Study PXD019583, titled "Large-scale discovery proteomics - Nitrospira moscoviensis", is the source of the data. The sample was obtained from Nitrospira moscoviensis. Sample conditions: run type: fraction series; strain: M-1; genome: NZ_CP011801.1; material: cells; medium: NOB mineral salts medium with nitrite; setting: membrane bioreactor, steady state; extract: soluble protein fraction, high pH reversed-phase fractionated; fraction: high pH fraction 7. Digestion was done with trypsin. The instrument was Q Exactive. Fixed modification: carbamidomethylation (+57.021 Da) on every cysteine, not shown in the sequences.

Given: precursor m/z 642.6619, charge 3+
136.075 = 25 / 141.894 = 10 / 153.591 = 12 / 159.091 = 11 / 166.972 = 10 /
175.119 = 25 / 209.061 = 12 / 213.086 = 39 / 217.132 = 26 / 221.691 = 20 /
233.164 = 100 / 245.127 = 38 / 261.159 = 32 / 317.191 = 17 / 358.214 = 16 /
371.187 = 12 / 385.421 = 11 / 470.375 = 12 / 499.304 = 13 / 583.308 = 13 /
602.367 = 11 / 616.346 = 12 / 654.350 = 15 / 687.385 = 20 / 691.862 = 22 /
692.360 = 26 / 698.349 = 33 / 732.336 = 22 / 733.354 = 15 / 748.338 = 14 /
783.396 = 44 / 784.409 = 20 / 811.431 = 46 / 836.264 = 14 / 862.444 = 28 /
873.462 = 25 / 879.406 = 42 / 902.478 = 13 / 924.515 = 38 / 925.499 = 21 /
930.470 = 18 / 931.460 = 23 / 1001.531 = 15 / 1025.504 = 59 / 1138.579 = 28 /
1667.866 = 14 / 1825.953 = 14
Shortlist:
1) FIAPDPFIYMEIKGER | almost certain
PTMs: none
Chemical formula: C91H136N20O24S
Explained intensity: 39%
Protein's organism: Nitrospira moscoviensis
Measured neutral mass: 1924.964 Da
Marked peaks: 233.164 [a2]; 1025.504 [y8]; 783.396 [b13 2+]; 261.159 [b2]; 862.444 [y7]; 1138.579 [y9]; 692.360 [y11 2+ M+1]; 136.075 [immonium Y]; 175.119 [y1]; 691.862 [y11 2+]; 358.214 [internal-PFI]; 733.354 [internal-PDPFIY]; 602.367 [y5]